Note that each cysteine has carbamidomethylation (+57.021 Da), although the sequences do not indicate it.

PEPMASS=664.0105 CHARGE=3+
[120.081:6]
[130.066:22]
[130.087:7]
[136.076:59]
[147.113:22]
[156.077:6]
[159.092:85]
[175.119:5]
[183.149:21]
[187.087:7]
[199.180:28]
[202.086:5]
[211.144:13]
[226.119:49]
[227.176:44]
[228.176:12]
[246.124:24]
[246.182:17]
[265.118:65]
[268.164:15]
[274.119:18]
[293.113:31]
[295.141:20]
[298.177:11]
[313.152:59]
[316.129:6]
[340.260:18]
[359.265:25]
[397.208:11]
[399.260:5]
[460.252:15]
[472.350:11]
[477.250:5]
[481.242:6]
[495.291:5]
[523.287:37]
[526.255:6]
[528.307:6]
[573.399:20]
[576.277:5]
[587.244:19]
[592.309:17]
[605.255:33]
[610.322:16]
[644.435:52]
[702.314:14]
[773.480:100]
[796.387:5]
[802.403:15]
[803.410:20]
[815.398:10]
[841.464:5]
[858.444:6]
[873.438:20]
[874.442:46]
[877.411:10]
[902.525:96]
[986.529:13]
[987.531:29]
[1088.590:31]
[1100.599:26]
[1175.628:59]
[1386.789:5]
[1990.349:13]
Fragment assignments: y1 +K at 147.113, y2 +V at 246.182, y3 +L at 359.265, y4 +I at 472.350, y5 +T at 573.399, y6 +A at 644.435, y7 +E at 773.480, y8 +E at 902.525, y9 +W at 1088.590, y10 +S at 1175.628, b2 +YE at 293.113, b5 +PQS at 605.255, b6 +P at 702.314, b7 +I at 815.398, y1-NH3 at 130.087, b5-H2O at 587.244, a2 at 265.118, internal PI-CO at 183.149, internal IL-CO at 199.180, internal PI at 211.144, internal PQ at 226.119, internal IL at 227.176, internal SW-CO at 246.124, internal SW at 274.119, internal PQS-H2O at 295.141, internal SPI at 298.177, internal PQS at 313.152, internal WE at 316.129, internal ATIL at 399.260, internal PQSPI at 523.287, internal PQSPIS at 610.322, imm Y at 136.076, imm W at 159.092
Likeliest peptide: YEPQSPISWEEATILVK [99%]
Mods: none
Formula: C92H140N20O29
Mass error: +0.1 ppm
Matched intensity: 74%
Bond coverage: 13 of 16
Neutral mass: 1989.010 Da
Residues the ladder does not order: Y1-E2, P3-S5

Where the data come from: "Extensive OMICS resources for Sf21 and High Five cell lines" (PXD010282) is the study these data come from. Species listed for the study: Spodoptera frugiperda and Trichoplusia ni. Sample details: strain: High Five; material: cells; extract: tryptic peptides, high pH reversed-phase prefractionated; method: MaxQuant Andromeda peak list, HCD FTMS. Enzyme: trypsin. Peaks come from MaxQuant's processed lists, in which most multiply charged fragments are given as 1+.